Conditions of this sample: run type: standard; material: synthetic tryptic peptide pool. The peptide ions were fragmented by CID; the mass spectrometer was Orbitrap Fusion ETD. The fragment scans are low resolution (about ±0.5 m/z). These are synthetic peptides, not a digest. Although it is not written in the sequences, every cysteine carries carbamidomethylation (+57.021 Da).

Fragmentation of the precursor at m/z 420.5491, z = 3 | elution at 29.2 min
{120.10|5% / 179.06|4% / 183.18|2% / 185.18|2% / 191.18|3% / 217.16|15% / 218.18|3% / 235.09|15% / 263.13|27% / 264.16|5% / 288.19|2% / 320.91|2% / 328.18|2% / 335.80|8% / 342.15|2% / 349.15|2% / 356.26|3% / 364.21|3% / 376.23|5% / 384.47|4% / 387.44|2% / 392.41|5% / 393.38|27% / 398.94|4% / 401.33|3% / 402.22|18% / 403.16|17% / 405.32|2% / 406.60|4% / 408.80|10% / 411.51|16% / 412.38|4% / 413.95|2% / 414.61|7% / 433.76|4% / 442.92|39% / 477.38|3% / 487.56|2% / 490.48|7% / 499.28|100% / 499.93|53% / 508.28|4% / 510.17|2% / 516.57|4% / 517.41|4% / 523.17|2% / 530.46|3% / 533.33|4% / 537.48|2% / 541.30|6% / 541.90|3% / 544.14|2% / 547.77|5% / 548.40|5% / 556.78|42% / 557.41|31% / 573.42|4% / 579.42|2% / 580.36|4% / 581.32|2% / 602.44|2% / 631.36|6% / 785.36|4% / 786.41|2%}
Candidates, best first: {"FDIVDHGEVTK": 0.99}
Modified residues: none; Calculated mass: 1258.6194 Da; Error: +4.8 ppm; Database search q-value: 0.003; Measured neutral mass: 1258.625 Da; Cleavage: one end was not made by the enzyme; Stretches of unproven order: D5-H6, G7-T10
Fragment assignments:
499.28	y9^2+
556.78	y10^2+
442.92	y8^2+
557.41	b10^2+
263.13	b2
393.38	y7^2+
235.09	a2
376.23	b3
533.33	y5
785.36	y7
786.41	y7 M+1